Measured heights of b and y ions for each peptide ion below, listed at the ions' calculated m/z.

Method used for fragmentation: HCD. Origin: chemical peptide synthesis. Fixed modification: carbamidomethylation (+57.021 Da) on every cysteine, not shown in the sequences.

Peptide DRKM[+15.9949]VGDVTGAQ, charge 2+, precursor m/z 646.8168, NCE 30
1146.557,45[b11] 1075.520,15[b10] 1018.499,25[b9]
917.451,23[b8] 818.383,25[b7] 646.334,15[b5]
589.303,10[y11(2+)] 573.782,53[b11(2+)] 547.266,9[b4]
538.264,11[b10(2+)] 509.753,12[b9(2+)] 459.229,8[b8(2+)]
376.183,27[y4] 275.135,13[y3] 218.114,32[y2]
147.076,100[y1]

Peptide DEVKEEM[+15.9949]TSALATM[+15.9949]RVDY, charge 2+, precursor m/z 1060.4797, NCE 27
1243.599,14[y11] 1142.551,29[y10] 1055.519,29[y9]
1002.966,29[y17(2+)] 984.482,29[y8] 969.943,100[b17(2+)]
938.445,86[y16(2+)] 912.429,43[b16(2+)] 888.911,100[y15(2+)]
877.361,14[b7] 871.398,71[y7] 862.895,14[b15(2+)]
800.361,43[y6] 730.325,43[b6] 601.283,43[b5]
344.145,29[b3] 245.077,43[b2]

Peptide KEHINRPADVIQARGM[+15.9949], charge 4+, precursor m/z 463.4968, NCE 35
1061.549,2[b9] 691.356,1[y6] 637.354,5[b11(2+)]
580.812,46[b10(2+)] 578.271,37[y5] 531.278,100[b9(2+)]
508.288,2[b4] 450.213,24[y4] 438.246,1[b7(2+)]
395.204,3[b3] 389.720,1[b6(2+)] 379.176,3[y3]
354.521,9[b9(3+)] 289.639,1[y5(2+)] 258.145,2[b2]
223.075,1[y2] 166.053,1[y1]

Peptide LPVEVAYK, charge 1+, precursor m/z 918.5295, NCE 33
805.445,30[y7] 772.424,11[b7] 708.393,6[y6]
609.361,65[b6] 538.324,57[b5] 480.282,41[y4]
439.255,100[b4] 381.213,37[y3] 310.213,21[b3]
310.176,26[y2] 211.144,27[b2] 147.113,12[y1]

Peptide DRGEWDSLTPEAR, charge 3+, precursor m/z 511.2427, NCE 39
959.422,5[b8] 846.338,33[b7] 773.415,6[y7]
759.306,56[b6] 686.383,7[y6] 644.279,16[b5]
573.299,38[y5] 530.738,1[b9(2+)] 472.251,100[y4]
458.199,29[b4] 423.672,2[b7(2+)] 380.156,2[b6(2+)]
375.199,19[y3] 329.157,2[b3] 322.643,2[b5(2+)]
287.153,3[y5(2+)] 272.135,6[b2] 246.156,62[y2]
236.629,30[y4(2+)] 175.119,24[y1]

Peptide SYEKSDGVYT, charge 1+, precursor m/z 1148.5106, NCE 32
1029.452,53[b9] 898.415,19[y8] 866.389,88[b8]
769.373,52[y7] 767.321,36[b7] 710.299,100[b6]
595.272,73[b5] 508.240,39[b4] 380.145,51[b3]
283.129,15[y2] 251.103,97[b2]

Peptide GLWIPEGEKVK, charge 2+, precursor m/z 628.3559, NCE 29
1085.599,4[y9] 899.520,12[y8] 786.436,100[y7]
689.383,2[y6] 560.340,4[y5] 543.303,3[y9(2+)]
470.276,5[b4] 450.263,2[y8(2+)] 393.721,9[y7(2+)]
374.276,2[y3] 357.192,52[b3] 171.113,3[b2]
147.113,1[y1]

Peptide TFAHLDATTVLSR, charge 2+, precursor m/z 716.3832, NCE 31
1183.643,14[y11] 1170.615,2[b11] 1112.606,18[y10]
1057.531,2[b10] 975.547,89[y9] 862.463,96[y8]
857.415,2[b8] 756.367,5[b7] 747.436,33[y7]
685.330,11[b6] 676.399,14[y6] 665.859,10[y12(2+)]
592.325,50[y11(2+)] 575.351,7[y5] 570.303,23[b5]
556.807,100[y10(2+)] 474.303,4[y4] 457.219,41[b4]
375.235,6[y3] 320.160,4[b3] 262.151,5[y2]
249.123,20[b2] 175.119,11[y1]

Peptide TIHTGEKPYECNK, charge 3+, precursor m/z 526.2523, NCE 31
1225.552,4[y10] 1124.504,7[y9] 938.440,4[y7]
810.345,75[y6] 767.405,7[b7] 738.351,2[y12(2+)]
715.822,4[b12(2+)] 713.292,21[y5] 681.809,100[y11(2+)]
658.801,2[b11(2+)] 639.310,14[b6] 613.280,93[y10(2+)]
562.756,28[y9(2+)] 550.229,16[y4] 510.267,2[b5]
469.724,9[y7(2+)] 453.246,9[b4] 421.186,12[y3]
405.676,65[y6(2+)] 384.206,4[b7(2+)] 352.198,32[b3]
261.156,7[y2] 215.139,16[b2] 147.113,12[y1]

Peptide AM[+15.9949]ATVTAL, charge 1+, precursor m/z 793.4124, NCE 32
662.318,8[b7] 591.281,12[b6] 490.233,17[b5]
391.165,63[b4] 304.187,14[y3] 290.117,72[b3]
219.080,100[b2] 203.139,5[y2]